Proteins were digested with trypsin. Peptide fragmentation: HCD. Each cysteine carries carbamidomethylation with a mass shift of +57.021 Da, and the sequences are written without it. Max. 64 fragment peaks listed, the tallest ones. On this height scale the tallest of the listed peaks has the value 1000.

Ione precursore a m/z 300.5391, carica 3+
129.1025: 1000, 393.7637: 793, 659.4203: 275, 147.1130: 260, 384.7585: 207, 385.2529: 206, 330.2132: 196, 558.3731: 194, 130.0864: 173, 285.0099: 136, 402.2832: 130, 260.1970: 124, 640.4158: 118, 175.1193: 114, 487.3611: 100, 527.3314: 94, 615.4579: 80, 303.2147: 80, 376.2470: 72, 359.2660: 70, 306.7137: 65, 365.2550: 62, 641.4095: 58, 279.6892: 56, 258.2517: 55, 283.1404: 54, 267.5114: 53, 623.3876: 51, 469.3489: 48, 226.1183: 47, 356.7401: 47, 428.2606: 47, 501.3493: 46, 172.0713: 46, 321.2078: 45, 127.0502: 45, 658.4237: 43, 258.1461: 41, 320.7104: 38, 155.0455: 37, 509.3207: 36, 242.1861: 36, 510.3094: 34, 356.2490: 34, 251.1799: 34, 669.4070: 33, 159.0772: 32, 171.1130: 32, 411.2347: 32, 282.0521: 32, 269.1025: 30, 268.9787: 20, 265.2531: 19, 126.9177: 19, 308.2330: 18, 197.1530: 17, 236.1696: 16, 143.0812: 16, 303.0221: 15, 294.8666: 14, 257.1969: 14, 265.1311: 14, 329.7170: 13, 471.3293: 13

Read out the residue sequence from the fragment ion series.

The precursor m/z of 300.5391 at charge 3+ translates to a neutral mass of 898.595 Da.

Here is the y series, read from the C-terminus and starting from water plus a proton (19.018):
y1 147.1130: +128.0952 = K
y2 260.1970: +113.0840 = L/I
y3 359.2660: +99.0690 = V
y4 487.3611: +128.0951 = K
y5 615.4579: +128.0968 = K
Last y -> MH+ (whole peptide): 284.14 = a gap that fits F + H, or Q + R (order open)

b ladder from the N-terminus, baseline proton = 1.007:
b2 171.1130: +170.1057 = a gap that fits A + V, or G + L/I (order open)
b 640.4158: +469.3028 = residues left unassigned
Going from the last b ion to the whole peptide (MH+ minus water): 241.18 = a gap that fits K + L/I (order open)

Between the cleavages of b 171.1130 and y 615.4579, by the precursor mass: 114.04 = N

Partial sequence: (170.1057 Da)NKKVLK. L is written for L/I.

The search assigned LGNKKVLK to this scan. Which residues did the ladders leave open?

170.1057 = LG (calculated 170.106)
Whole peptide: calculated 898.596 Da, measured 898.595.

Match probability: 99%
Fragment matches: 129.1025: y1-H2O | 393.7637: y7++ | 147.1130: y1 | 385.2529: y7-NH3++ | 130.0864: y1-NH3 | 260.1970: y2 | 640.4158: b6 | 487.3611: y4 | 615.4579: y5 | 359.2660: y3 | 365.2550: y6++ | 623.3876: b6-NH3 | 469.3489: y4-H2O | 356.7401: y6-NH3++ | 428.2606: internal GNKK | 320.7104: b6++ | 242.1861: y2-H2O | 171.1130: b2 | 308.2330: y5++ | 294.8666: prec-NH3+++